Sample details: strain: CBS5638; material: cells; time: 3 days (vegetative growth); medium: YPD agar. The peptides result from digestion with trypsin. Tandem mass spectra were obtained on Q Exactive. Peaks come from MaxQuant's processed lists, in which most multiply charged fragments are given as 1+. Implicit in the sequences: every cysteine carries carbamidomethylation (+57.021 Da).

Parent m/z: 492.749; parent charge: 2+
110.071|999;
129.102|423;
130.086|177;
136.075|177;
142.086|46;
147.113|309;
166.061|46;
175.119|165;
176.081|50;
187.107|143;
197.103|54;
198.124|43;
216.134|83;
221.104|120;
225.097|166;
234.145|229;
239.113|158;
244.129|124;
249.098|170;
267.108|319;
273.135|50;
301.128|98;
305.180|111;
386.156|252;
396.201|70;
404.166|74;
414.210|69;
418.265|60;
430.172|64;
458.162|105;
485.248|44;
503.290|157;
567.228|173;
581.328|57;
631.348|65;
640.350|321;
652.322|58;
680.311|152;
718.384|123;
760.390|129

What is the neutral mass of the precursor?
983.483 Da; that is (m/z − 1.00728) times 2.

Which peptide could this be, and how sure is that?
HEHYLASK (firm)

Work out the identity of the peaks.
110.071: immonium H; 129.102: y1-H2O+; 130.086: y1-NH3+; 136.075: immonium Y; 147.113: y1+; 216.134: y2-H2O+; 234.145: y2+; 239.113: a2+; 249.098: b2-H2O+; 267.108: b2+; 273.135: int HY-CO; 301.128: int HY; 305.180: y3+; 386.156: b3-H2O+; 404.166: b3+; 414.210: int HYL; 418.265: y4+; 430.172: int EHY; 485.248: int HYLA; 567.228: b4+; 581.328: y5+; 652.322: a5+; 680.311: b5+; 718.384: y6+

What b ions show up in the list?
b2, b3, b4 and b5.

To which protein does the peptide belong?
Sterol 24-C-methyltransferase (DASC09_052710, A0AAV5QTA8, Saccharomycopsis crataegensis), residues 108 to 115.

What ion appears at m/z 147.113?
Ion y1+ is the peak at m/z 147.113: the last residue (K), charge 1+.